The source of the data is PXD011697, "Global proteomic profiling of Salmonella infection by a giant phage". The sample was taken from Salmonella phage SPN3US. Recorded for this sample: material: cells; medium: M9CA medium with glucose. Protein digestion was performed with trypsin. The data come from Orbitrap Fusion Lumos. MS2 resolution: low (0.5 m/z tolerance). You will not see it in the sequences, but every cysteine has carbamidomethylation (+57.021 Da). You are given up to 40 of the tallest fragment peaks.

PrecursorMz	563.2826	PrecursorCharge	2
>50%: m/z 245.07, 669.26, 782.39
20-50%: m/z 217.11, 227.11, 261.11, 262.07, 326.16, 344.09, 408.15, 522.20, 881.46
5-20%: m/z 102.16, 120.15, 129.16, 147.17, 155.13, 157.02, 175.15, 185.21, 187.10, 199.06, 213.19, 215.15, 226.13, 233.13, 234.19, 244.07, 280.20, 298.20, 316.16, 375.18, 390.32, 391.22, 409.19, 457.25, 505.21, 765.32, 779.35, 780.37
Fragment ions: y1 = 147.17, y2 = 261.11, y3 = 408.15, y4 = 522.20, y5 = 669.26, y6 = 782.39, y7 = 881.46, b2 = 245.07, b3 = 344.09, b4 = 457.25, y1-H2O = 129.16, y2-NH3 = 244.07, y3-H2O = 390.32, y3-NH3 = 391.22, y4-NH3 = 505.21, y6-NH3 = 765.32, b2-H2O = 227.11, b3-H2O = 326.16, a1 = 102.16, a2 = 217.11, a3 = 316.16, imm(F) = 120.15, y3 M+1 = 409.19
Best candidate: [+42.0106]-SDVLFNFNK, 85%; alternatively anything else, 15%
Chemical formula: C52H76N12O16